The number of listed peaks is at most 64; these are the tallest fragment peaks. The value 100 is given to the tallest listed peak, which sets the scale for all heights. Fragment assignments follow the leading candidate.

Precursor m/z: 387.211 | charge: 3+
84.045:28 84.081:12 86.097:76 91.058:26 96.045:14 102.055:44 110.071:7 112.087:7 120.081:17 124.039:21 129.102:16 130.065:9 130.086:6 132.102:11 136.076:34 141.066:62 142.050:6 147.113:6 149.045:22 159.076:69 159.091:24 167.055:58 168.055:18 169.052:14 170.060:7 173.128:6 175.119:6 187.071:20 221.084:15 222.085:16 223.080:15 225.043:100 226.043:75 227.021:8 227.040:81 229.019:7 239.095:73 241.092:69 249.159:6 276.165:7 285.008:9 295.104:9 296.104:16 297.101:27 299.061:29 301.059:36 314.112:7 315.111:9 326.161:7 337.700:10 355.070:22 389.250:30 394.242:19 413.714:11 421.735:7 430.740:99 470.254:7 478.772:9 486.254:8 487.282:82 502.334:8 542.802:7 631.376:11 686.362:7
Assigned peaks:
132.102: y1
389.250: y3
502.334: y4
631.376: y5
394.242: y6++
487.282: y7++
187.071: b2
478.772: y7-NH3++
542.802: y8-H2O++
159.076: a2
84.045: immonium E-H2O
86.097: immonium L/I
102.055: immonium E
112.087: immonium R-NH3
159.091: immonium W
Match: GEWRELTRL (secure)
Modified residues: none | Elemental formula: C51H82N16O15 | Intensity explained: 28% | Cleavages seen: 6 of 8 | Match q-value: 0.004 | Protein: Kelch repeat and BTB domain-containing protein 11 (KBTBD11, O94819) | Residues whose order the peaks leave open: G1-E2, T7-R8

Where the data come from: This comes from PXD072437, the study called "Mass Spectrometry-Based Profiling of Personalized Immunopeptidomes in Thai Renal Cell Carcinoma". The sample is from Homo sapiens. Experimental condition: material: kidney tumour tissue; clinical group: renal cell carcinoma; extract: HLA class I immunopeptides (W6/32 immunoprecipitation); fraction: 5. Proteolytic digestion was not part of the sample preparation. Instrument = Q Exactive HF.